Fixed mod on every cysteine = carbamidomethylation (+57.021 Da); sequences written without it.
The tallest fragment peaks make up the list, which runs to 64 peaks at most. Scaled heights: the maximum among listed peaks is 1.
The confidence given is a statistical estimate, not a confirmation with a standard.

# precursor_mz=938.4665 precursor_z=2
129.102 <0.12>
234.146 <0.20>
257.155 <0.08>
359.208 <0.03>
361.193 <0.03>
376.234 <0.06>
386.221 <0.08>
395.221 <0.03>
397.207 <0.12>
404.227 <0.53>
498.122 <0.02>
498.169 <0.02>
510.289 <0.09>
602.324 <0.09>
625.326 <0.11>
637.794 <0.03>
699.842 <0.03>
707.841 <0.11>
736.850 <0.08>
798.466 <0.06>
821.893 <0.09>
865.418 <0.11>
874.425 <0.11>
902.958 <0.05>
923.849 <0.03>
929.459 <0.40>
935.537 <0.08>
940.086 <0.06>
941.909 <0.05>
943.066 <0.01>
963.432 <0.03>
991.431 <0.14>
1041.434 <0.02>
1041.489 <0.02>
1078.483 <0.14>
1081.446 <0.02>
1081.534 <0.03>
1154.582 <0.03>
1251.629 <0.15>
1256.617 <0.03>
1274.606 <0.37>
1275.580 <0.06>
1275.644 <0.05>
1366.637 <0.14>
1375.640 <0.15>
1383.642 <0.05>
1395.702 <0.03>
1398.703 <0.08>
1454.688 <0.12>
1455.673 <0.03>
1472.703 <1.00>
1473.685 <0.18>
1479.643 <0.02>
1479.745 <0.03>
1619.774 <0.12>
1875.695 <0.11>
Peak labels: 234.15 (y2) | 397.21 (y3) | 510.29 (y4) | 625.33 (y5) | 991.43 (y8) | 1078.48 (y9) | 1274.61 (y11) | 637.79 (y11²⁺) | 1375.64 (y12) | 1472.70 (y13) | 736.85 (y13²⁺) | 1619.77 (y14) | 874.43 (y15²⁺) | 902.96 (y16²⁺) | 404.23 (b4) | 602.32 (b6) | 798.47 (b8) | 1251.63 (b12) | 1366.64 (b13) | 1479.75 (b14) | 821.89 (b15²⁺) | 865.42 (b16²⁺) | 129.10 (y1-H2O) | 1454.69 (y13-H2O) | 1455.67 (y13-NH3) | 386.22 (b4-H2O) | 376.23 (a4) | 929.46 (p-H2O²⁺)
Call: AGKFPTPVSHNDDLYSK, 0.99
Modifications: none
Share of listed intensity explained: 78%
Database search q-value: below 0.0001

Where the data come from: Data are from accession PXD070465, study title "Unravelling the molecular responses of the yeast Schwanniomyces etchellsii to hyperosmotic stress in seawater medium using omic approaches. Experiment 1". Sample details: organism: Schwanniomyces etchellsii; strain: CECT 11406; material: yeast cells. Protease for the digest: trypsin. The spectra were recorded on TripleTOF 6600+.